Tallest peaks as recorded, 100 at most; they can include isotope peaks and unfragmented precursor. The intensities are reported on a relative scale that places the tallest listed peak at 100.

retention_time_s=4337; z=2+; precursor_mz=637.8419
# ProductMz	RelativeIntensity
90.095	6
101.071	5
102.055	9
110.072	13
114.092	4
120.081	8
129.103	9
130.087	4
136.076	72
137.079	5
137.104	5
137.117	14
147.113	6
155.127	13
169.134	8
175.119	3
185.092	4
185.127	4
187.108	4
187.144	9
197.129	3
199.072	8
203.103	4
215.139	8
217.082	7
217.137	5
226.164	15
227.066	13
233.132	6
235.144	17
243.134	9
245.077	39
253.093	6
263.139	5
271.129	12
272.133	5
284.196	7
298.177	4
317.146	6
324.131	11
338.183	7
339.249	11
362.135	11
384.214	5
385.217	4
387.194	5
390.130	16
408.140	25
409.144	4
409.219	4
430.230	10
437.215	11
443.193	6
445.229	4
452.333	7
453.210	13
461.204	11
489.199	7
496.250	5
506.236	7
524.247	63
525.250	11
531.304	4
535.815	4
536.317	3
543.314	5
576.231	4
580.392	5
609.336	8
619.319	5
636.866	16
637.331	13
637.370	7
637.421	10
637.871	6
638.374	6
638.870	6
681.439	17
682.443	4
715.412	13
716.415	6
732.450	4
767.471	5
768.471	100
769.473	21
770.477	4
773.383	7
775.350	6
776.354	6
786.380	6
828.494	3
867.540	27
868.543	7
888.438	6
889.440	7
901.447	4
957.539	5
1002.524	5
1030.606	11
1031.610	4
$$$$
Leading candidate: EDYVSTQIIAK(+8) - 99%
Modifications: a heavy SILAC label on K11
Calculated mass: 1273.6645 Da
Precursor error: +3.7 ppm
Explained intensity: 50%
Bonds covered: 9 of 10
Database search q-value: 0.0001
Measured neutral mass: 1273.669 Da
Order not shown by the fragments: E1-D2
Explained peaks:
mz,ion
155.127,y1
226.164,y2
339.249,y3
452.333,y4
580.392,y5
681.439,y6
768.471,y7
867.540,y8
1030.606,y9
245.077,b2
408.140,b3
137.117,y1-H2O
227.066,b2-H2O
390.130,b3-H2O
489.199,b4-H2O
576.231,b5-H2O
102.055,a1
217.082,a2
185.127,int. IA
187.108,int. VS
235.144,int. YV-CO
263.139,int. YV
317.146,int. STQ
430.230,int. STQI
101.071,immonium Q
136.076,immonium Y
137.079,immonium Y isotope
409.144,b3 isotope
682.443,y6 isotope
769.473,y7 isotope
770.477,y7 2nd isotope
868.543,y8 isotope
1031.610,y9 isotope

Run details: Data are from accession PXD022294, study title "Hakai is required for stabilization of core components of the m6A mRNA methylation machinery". Sample from Drosophila melanogaster. Sample conditions: strain: S2R+; material: cells; silac mix: Hakai knockdown (heavy) vs lacZ control knockdown (light), forward. Protease used: trypsin. Instrument: Q Exactive Plus; fragmentation: HCD.